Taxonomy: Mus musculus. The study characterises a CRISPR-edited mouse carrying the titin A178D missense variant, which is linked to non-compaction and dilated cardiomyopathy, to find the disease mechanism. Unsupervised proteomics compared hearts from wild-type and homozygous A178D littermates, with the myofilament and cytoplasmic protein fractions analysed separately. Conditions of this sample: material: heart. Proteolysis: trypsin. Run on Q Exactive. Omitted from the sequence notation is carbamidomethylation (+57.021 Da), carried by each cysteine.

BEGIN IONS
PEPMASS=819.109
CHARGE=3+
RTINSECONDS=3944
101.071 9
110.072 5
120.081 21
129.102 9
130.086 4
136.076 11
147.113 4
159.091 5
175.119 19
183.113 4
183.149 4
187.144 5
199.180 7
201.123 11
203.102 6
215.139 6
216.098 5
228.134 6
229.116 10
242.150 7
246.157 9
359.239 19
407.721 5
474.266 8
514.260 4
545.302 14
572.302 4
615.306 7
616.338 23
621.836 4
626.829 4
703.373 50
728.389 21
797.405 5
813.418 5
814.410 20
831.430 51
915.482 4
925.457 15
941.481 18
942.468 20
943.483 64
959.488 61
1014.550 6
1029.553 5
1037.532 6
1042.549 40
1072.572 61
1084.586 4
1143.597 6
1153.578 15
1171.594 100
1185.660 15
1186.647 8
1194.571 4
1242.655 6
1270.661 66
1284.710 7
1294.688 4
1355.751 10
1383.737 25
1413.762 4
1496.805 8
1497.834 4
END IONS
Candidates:
* ERVETLSQVEVILQQSAADIAR, probability 99%
Modified residues: none
Formula: C104H179N31O37
Calculated monoisotopic mass: 2454.3078 Da
Intensity explained: 84%
From protein: Laminin subunit beta-1 (Lamb1, P02469)
Protein positions: 1549-1570
Organism: Mus musculus
Peak labels: 1171.594 is b10; 1270.661 is b11; 943.483 is b8; 959.488 is y9; 1072.572 is y10; 831.430 is y8; 703.373 is y7; 1042.549 is b9; 1383.737 is b12; 616.338 is y6; 728.389 is b6; 942.468 is y9-NH3; 814.410 is y8-NH3; 359.239 is y3; 175.119 is y1; 941.481 is y9-H2O; 1185.660 is y11; 1153.578 is b10-H2O; 545.302 is y5; 201.123 is LS internal; 1355.751 is a12; 229.116 is VE internal; 101.071 is Imm-Q; 246.157 is y2; 474.266 is y4; 242.150 is LQ internal; 1284.710 is y12; 615.306 is b5; 1143.597 is a10; 215.139 is TL internal; 1014.550 is a9; 228.134 is QV internal; 797.405 is b7-H2O; 216.098 is SQ internal; 187.144 is TL-CO internal; 626.829 is b11-H2O++; 514.260 is b4; 183.113 is LS-H2O internal; 1413.762 is y13; 915.482 is a8